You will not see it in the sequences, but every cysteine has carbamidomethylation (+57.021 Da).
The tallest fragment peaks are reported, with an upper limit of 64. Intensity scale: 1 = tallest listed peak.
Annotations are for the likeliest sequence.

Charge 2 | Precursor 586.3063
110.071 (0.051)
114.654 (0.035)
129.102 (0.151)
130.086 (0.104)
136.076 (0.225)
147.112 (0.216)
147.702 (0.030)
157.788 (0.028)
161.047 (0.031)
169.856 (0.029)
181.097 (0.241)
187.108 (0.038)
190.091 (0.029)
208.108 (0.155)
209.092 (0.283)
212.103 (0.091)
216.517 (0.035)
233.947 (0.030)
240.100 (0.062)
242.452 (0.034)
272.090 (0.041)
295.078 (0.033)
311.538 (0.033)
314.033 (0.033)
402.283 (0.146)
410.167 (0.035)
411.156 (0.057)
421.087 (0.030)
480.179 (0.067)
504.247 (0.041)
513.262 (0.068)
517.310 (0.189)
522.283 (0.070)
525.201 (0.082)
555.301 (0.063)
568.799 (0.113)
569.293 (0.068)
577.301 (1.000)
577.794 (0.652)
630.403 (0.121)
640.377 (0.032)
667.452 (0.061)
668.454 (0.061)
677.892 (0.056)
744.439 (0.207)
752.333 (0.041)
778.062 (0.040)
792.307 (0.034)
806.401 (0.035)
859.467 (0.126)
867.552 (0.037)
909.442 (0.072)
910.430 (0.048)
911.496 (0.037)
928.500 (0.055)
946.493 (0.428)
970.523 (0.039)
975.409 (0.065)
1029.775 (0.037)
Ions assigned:
| m/z | ion |
|---|---|
| 129.10 | y1-H2O |
| 130.09 | y1-NH3 |
| 147.11 | y1 |
| 208.11 | b2-H2O |
| 209.09 | b2-NH3 |
| 402.28 | y3 |
| 410.17 | b4-H2O |
| 411.16 | b4-NH3 |
| 504.25 | b9-H2O²⁺ |
| 513.26 | b9²⁺ |
| 517.31 | y4 |
| 522.28 | y9²⁺ |
| 525.20 | b5-NH3 |
| 577.30 | precursor-H2O²⁺ |
| 577.79 | precursor-NH3²⁺ |
| 630.40 | y5 |
| 744.44 | y6 |
| 752.33 | b7-H2O |
| 859.47 | y7 |
| 928.50 | y8-H2O |
| 946.49 | y8 |
Proposed sequence: QPSN(+0.98)NLDRVK [0.99]
Mods: deamidation on N4; Elemental formula: C48H82N16O18; Theoretical neutral mass: 1170.5993 Da; Mass error: -1.1 ppm; Explained intensity: 67%; Protein match: Protein kinase C alpha type (PRKCA, P17252); Protein positions: 326-335; Neutral mass: 1170.598 Da

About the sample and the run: The sample was prepared from Homo sapiens. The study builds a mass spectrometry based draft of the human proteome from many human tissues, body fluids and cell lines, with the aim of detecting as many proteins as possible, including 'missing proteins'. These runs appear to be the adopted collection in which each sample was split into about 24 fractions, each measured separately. Proteins were subjected to digestion with trypsin. MS/MS fragmentation: HCD.